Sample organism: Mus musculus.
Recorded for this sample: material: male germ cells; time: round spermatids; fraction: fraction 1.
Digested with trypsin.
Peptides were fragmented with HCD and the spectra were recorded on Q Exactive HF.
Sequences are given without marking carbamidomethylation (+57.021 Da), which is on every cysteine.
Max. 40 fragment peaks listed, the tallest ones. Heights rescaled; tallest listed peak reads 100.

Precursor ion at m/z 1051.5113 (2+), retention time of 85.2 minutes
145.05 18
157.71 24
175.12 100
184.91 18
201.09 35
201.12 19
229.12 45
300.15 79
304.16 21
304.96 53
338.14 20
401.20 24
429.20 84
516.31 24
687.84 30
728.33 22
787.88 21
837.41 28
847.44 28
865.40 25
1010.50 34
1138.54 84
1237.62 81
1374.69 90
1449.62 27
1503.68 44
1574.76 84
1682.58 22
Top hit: DLAEVAEHVQYMAEVIER 99%
Elemental formula: C91H144N24O31S | Calculated monoisotopic mass: 2101.0150 Da | Intensity explained: 83% | Bond coverage: 12 of 17 | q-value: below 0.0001 | Species: Mus musculus | Residues whose order the peaks leave open: D1-L2, A6-E7, M12-E14, V15-I16
Annotation: y(1) 175.12, y(2) 304.16, y(4) 516.31, y(7) 847.44, y(8) 1010.50, y(9) 1138.54, y(10) 1237.62, y(11) 1374.69, y(11)(2+) 687.84, y(13) 1574.76, y(13)(2+) 787.88, y(14)(2+) 837.41, b(2) 229.12, b(3) 300.15, b(4) 429.20, b(7) 728.33, b(8) 865.40, a(2) 201.12, a(4) 401.20, int(AE) 201.09, int(AEH) 338.14